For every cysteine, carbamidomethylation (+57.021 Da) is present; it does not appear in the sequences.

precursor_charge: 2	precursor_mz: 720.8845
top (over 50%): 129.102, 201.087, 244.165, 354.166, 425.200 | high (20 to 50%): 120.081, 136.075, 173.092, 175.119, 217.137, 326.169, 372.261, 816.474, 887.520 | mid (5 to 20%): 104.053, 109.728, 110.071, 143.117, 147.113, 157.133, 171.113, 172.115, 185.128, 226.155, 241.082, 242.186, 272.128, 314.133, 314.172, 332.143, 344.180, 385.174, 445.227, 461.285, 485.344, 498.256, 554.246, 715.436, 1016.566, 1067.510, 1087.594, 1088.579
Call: (-17.03)-QEIAEATTELKPK - 99%
Molecular formula: C63H105N15O23
Theoretical neutral mass: 1439.7508 Da
Precursor error: +2.5 ppm
Bond coverage: 10 of 12
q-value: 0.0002
Peaks accounted for:
354.166 → b(3)
129.102 → y(1)-H2O
201.087 → int. AE
244.165 → y(2)
425.200 → b(4)
326.169 → a(3)
887.520 → y(8)
372.261 → y(3)
173.092 → int. AT
816.474 → y(7)
242.186 → int. LK
147.113 → y(1)
1016.566 → y(9)
185.128 → int. IA
314.172 → int. EIA
332.143 → int. TTE
554.246 → b(5)
715.436 → y(6)
314.133 → int. TTE-H2O
485.344 → y(4)
1087.594 → y(10)
344.180 → int. TEL
241.082 → b(2)
445.227 → int. TTEL
157.133 → int. IA-CO
226.155 → y(2)-H2O

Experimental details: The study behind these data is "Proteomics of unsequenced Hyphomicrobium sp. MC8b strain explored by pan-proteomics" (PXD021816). Organism of origin: Hyphomicrobium sp. MC8b. Sample details: strain: MC8b; material: cells; medium: mineral minimal medium; time: exponential phase; genome: PRJEB40967. For digestion, trypsin was used. These spectra were measured on Q Exactive HF.